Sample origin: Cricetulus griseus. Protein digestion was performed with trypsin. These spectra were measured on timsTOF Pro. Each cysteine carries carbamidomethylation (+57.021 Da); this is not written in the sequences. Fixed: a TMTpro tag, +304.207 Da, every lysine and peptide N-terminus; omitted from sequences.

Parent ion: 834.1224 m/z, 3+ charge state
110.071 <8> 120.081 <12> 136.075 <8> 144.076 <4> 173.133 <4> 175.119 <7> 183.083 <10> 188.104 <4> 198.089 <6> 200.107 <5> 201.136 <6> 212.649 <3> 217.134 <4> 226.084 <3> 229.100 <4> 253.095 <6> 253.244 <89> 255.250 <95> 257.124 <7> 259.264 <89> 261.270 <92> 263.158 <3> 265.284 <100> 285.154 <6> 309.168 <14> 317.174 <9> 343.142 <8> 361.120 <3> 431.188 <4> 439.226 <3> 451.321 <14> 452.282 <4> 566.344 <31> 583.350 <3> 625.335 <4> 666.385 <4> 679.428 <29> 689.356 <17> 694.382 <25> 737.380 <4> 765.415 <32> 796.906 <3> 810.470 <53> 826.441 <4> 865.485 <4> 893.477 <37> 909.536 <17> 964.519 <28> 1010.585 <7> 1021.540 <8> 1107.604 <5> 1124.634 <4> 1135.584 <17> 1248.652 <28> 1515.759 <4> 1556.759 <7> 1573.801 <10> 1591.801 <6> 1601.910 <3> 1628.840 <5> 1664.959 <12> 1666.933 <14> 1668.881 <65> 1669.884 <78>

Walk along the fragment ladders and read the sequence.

The 3+ precursor ion, m/z 834.1224, has neutral mass 2499.345 Da.

Stepping through the y ions from the C-terminus, beginning from water plus a proton (19.018):
y1 451.321: +432.303 = K(+304.21)
y2 566.344: +115.023 = D
y3 679.428: +113.084 = L/I
y4 810.470: +131.042 = M
y5 909.536: +99.066 = V
y6 1010.585: +101.049 = T
y7 1124.634: +114.049 = N
From the last y ion to the whole peptide (MH+): 1375.72 = residues left unassigned

b ions in order from the N-terminus, measured from a proton (1.007):
b1 452.282: +451.275 = F with the terminal +304.21
b3 694.382: +242.100 = a gap that could be N + Q
b4 765.415: +71.033 = A
b5 893.477: +128.062 = Q
b6 964.519: +71.042 = A
b7 1021.540: +57.021 = G
b8 1135.584: +114.044 = N
b9 1248.652: +113.068 = L/I
b ion 1591.801: +343.149 = residues left unassigned

Joining the ladders at b 1248.652 and y 1124.634: 128.07 = Q

Combined: F{242.100}AQAGNLQNTVMLDK. These steps give only the mass of each gap. L stands for leucine or isoleucine, which have the same mass.

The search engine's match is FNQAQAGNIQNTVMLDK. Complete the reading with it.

NQ accounts for the 242.100 gap (calc. 242.102).
The whole peptide comes to 2499.340 Da, against 2499.345 measured.

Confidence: very high
Fragment annotation: y1 at 451.321 | y2 at 566.344 | y3 at 679.428 | y4 at 810.470 | y5 at 909.536 | y6 at 1010.585 | y7 at 1124.634 | b1 at 452.282 | b3 at 694.382 | b4 at 765.415 | b5 at 893.477 | b6 at 964.519 | b7 at 1021.540 | b8 at 1135.584 | b9 at 1248.652 | b12 at 1591.801 | y7-NH3 at 1107.604 | b12-H2O at 1573.801 | a3 at 666.385 | a5 at 865.485 | int. QAG at 257.124 | int. GNI at 285.154 | Imm-F at 120.081